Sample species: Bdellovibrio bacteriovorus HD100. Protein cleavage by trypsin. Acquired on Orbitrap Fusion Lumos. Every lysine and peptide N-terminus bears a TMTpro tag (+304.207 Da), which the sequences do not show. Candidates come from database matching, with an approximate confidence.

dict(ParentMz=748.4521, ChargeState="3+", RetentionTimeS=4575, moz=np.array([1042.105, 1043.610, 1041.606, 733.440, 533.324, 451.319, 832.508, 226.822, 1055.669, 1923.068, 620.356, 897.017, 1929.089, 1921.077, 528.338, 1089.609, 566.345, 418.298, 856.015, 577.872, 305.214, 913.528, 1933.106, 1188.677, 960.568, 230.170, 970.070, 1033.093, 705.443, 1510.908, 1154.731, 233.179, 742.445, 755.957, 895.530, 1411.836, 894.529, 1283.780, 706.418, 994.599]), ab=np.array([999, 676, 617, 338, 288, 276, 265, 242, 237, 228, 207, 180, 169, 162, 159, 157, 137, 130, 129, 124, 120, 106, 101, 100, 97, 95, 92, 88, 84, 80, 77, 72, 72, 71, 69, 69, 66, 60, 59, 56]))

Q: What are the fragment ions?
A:
y1 +K	451.319
y2 +D	566.345
y4 +GK	1055.669
y4++	528.338
y5 +V	1154.731
y5++	577.872
y6 +E	1283.780
y7 +Q	1411.836
y7++	706.418
y8 +V	1510.908
y8++	755.957
y10++ +SI	856.015
y11++ +D	913.528
b1 +L	418.298
b2 +D	533.324
b3 +S	620.356
b4 +I	733.440
b5 +V	832.508
b6 +Q	960.568
b7 +E	1089.609
b8 +V	1188.677
b11++ +GKD	897.017
a4	705.443
p-H2O+++	742.445
intact tag	305.214

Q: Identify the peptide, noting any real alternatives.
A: LDSIVQEVGKDK 99%